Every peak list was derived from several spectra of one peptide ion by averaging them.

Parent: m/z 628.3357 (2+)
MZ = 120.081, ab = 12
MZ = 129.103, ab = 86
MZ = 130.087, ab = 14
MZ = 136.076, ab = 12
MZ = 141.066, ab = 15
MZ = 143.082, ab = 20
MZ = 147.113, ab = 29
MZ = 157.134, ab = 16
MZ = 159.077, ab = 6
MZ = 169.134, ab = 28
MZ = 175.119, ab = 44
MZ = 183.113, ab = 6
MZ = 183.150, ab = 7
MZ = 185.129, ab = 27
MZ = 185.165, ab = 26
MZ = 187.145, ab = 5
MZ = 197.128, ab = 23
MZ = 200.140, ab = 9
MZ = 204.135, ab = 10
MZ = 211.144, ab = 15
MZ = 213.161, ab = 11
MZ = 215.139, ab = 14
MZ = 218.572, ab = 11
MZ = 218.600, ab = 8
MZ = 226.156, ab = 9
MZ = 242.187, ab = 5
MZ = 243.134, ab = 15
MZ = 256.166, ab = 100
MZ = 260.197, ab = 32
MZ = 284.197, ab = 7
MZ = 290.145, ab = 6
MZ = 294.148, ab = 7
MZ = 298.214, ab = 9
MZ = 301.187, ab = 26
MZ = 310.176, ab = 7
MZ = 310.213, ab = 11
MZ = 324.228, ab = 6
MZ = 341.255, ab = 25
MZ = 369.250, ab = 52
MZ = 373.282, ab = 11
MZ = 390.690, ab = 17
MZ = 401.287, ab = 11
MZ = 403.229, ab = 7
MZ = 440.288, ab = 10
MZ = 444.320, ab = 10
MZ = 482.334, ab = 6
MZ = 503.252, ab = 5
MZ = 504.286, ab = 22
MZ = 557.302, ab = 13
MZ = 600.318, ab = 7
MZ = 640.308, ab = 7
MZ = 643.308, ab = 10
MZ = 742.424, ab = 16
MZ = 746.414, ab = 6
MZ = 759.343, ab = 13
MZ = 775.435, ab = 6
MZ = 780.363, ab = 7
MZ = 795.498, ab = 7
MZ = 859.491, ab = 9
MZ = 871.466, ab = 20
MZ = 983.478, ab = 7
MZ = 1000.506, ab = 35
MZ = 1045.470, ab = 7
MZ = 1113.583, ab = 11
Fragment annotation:
mz,ion
175.119,y1 +R
290.145,y2 +D
403.229,y3 +L
742.424,y6 +NPK
871.466,y7 +E
1000.506,y8 +E
1113.583,y9 +I
557.302,y9(2+)
143.082,b1 +[Carbamyl]-V
256.166,b2 +I
983.478,y8-NH3
Ranking:
  [Carbamyl]-VIEENPKLDR (prob. 0.99)
Monoisotopic mass: 1254.6568 Da; Residues whose order the peaks leave open: N5-K7

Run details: Sampled organism(s): Escherichia coli. Peptides were fragmented with HCD.